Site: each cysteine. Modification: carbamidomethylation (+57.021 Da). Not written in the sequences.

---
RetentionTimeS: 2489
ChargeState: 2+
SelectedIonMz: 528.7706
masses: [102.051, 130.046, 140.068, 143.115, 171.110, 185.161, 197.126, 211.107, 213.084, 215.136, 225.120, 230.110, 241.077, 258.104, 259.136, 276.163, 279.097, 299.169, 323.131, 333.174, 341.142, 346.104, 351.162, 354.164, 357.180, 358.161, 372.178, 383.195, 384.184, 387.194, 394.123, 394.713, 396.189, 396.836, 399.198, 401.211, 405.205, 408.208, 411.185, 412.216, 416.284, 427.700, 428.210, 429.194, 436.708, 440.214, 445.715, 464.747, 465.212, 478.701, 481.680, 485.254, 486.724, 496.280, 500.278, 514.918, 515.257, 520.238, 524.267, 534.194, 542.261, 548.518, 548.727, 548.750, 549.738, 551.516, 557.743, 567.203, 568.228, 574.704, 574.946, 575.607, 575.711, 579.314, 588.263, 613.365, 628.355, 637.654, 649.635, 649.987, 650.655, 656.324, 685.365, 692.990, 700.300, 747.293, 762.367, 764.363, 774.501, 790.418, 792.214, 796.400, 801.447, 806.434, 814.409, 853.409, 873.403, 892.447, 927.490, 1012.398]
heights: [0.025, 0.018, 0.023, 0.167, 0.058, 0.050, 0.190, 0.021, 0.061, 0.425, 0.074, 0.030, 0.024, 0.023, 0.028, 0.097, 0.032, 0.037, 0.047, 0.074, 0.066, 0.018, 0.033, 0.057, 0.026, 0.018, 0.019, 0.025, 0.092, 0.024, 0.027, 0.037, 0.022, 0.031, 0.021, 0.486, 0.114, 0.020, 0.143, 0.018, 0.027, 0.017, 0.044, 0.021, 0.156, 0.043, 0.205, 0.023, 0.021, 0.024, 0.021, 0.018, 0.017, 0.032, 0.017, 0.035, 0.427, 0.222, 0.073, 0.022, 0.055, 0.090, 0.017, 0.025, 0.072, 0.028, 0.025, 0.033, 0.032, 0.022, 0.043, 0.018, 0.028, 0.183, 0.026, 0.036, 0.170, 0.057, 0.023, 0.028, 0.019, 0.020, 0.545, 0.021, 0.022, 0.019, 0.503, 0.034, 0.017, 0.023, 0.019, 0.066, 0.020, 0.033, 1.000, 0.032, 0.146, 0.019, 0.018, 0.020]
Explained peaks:
401.21 → y3
515.26 → y4
685.37 → y6
814.41 → y7
927.49 → y8
372.18 → b3
429.19 → b4
656.32 → b6
384.18 → y3-NH3
796.40 → y7-H2O
399.20 → y7-NH3++
225.12 → b2-H2O
354.16 → b3-H2O
411.19 → b4-H2O
524.27 → b5-H2O
215.14 → a2
Proposed sequence: EIEGLNPER
Estimated confidence: high
Molecular formula: C44H73N13O17
Precursor mass error: +1.8 ppm
Explained intensity: 44%
Protein match: Large ribosomal subunit protein eL32 (rpl32e, A0A1N5W095)
Precursor neutral mass: 1055.527 Da
Order not fixed by the main ion series: P7-R9

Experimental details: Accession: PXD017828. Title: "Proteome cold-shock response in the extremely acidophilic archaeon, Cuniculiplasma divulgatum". Organism: Cuniculiplasma divulgatum. Recorded for this sample: strain: S5 (JCM 30642T); material: cells; medium: modified DSMZ medium 88. The proteins underwent trypsin digestion.